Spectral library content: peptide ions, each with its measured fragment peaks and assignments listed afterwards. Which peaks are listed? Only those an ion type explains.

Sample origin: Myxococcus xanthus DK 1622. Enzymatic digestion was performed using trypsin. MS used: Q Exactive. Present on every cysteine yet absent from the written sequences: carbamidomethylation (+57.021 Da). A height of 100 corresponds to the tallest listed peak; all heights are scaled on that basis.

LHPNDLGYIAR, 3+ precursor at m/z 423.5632
747.38;10% (b7), 579.33;98% (y5), 577.27;51% (b5), 522.31;25% (y4), 497.23;7% (PNDLG internal), 464.19;7% (HPND internal)
359.24;70% (y3), 342.21;5% (y3-NH3), 334.18;6% (LGY internal), 327.13;55% (PND internal), 289.14;6% (b5²⁺), 251.15;85% (b2)
246.16;48% (y2), 229.13;16% (y2-NH3), 223.16;11% (a2), 221.09;11% (GY internal), 212.10;9% (PN internal), 193.10;26% (GY-CO internal)
185.13;5% (IA internal), 175.12;49% (y1), 158.09;10% (y1-NH3), 136.08;100% (imm(Y)), 110.07;16% (imm(H)), 88.04;4% (imm(D))
Conf.: 99%

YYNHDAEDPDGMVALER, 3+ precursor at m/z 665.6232
1008.37;42% (b8), 890.44;39% (y8), 775.41;50% (y7), 718.39;39% (y6), 587.35;70% (y5), 488.28;100% (y4)
417.25;23% (y3), 270.11;40% (PDG internal), 175.12;72% (y1)
Conf.: 99%

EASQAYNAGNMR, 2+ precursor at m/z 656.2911
1024.46;9% (y9), 1007.43;4% (y9-NH3), 896.40;86% (y8), 825.37;100% (y7), 662.30;68% (y6), 645.27;11% (y6-NH3)
548.26;35% (y5), 487.21;5% (b5), 477.22;39% (y4), 469.20;23% (b5-H2O), 398.17;21% (b4-H2O), 306.16;19% (y2)
287.14;30% (ASQ internal), 270.11;22% (b3-H2O), 269.12;22% (ASQ-H2O internal), 216.10;47% (SQ internal), 201.09;23% (b2), 198.09;24% (SQ-H2O internal)
183.08;20% (b2-H2O), 175.12;20% (y1), 173.09;26% (a2), 136.08;27% (imm(Y)), 102.06;6% (a1), 101.07;15% (imm(Q))
Conf.: 99%

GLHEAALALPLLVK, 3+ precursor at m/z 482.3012
763.41;52% (b8), 753.52;12% (y7), 735.42;8% (a8), 692.37;44% (b7), 682.48;12% (y6), 664.38;4% (a7)
579.29;45% (b6), 569.40;100% (y5), 551.29;8% (a6), 508.25;20% (b5), 472.35;14% (y4), 437.21;8% (b4)
423.30;17% (PLLV internal), 359.27;21% (y3), 324.23;62% (LPL internal), 308.17;12% (b3), 285.20;30% (y5²⁺), 267.11;4% (HE internal)
246.18;15% (y2), 211.14;64% (LP internal), 185.13;8% (AL internal), 183.15;28% (LP-CO internal), 157.13;17% (AL-CO internal), 147.11;26% (y1)
130.09;10% (y1-NH3), 129.10;22% (y1-H2O), 110.07;23% (imm(H))
Conf.: 99%

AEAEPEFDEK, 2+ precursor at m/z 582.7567
964.43;19% (y8), 893.38;5% (y7), 875.38;7% (y7-H2O), 764.34;65% (y6), 746.33;4% (y6-H2O), 667.29;4% (y5)
618.24;7% (PEFDE internal), 538.25;15% (y4), 489.20;17% (PEFD internal), 401.17;4% (b4), 391.18;9% (y3), 382.68;13% (y6²⁺)
374.17;5% (PEF internal), 373.17;5% (y3-H2O), 276.16;12% (y2), 272.12;30% (b3), 258.14;8% (y2-H2O), 227.10;15% (EP internal)
201.09;100% (b2), 199.11;4% (EP-CO internal), 183.08;7% (b2-H2O), 173.09;76% (a2), 147.11;8% (y1), 130.09;3% (y1-NH3)
129.10;12% (y1-H2O), 120.08;4% (imm(F)), 102.06;32% (imm(E)), 84.08;8% (imm(K-NH3)), 84.05;7% (imm(E-H2O))
Conf.: 99%